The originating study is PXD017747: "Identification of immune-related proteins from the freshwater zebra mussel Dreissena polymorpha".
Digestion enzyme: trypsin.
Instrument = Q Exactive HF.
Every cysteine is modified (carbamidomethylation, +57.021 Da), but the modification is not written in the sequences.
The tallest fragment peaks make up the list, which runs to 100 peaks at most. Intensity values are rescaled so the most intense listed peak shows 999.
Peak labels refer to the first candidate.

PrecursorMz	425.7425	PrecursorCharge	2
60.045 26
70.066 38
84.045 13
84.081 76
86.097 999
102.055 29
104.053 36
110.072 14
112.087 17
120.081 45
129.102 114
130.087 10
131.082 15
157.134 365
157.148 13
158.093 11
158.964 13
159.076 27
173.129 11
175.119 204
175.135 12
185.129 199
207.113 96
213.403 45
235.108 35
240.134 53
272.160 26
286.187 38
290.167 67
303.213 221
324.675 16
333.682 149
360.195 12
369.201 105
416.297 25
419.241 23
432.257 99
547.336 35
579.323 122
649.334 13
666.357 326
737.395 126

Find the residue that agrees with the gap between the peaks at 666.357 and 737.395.
Gap of 71.038 observed, consistent with residue mass 71.037 for alanine (A).

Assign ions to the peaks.
175.119 -> y1 +R | 303.213 -> y2 +K | 432.257 -> y3 +E | 579.323 -> y4 +F | 290.167 -> y4²⁺ | 666.357 -> y5 +S | 333.682 -> y5²⁺ | 737.395 -> y6 +A | 369.201 -> y6²⁺ | 185.129 -> b2 +LA | 272.160 -> b3 +S | 158.093 -> y1-NH3 | 286.187 -> y2-NH3 | 649.334 -> y5-NH3 | 324.675 -> y5-H2O²⁺ | 360.195 -> y6-H2O²⁺ | 157.134 -> a2 | 131.082 -> internal-AS-CO | 159.076 -> internal-AS | 207.113 -> internal-SF-CO | 235.108 -> internal-SF | 60.045 -> imm S | 84.045 -> imm E-H2O | 84.081 -> imm K-NH3 | 86.097 -> imm L/I | 102.055 -> imm E | 112.087 -> imm R-NH3 | 120.081 -> imm F

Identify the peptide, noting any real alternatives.
- LASFEKR - 99%

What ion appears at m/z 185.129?
The ion observed at m/z 185.129 is b2. It represents the first 2 residues (LA), charge 1+.

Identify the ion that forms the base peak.
The annotation at m/z 86.097 is imm L/I, which stands for the immonium ion of leucine or isoleucine.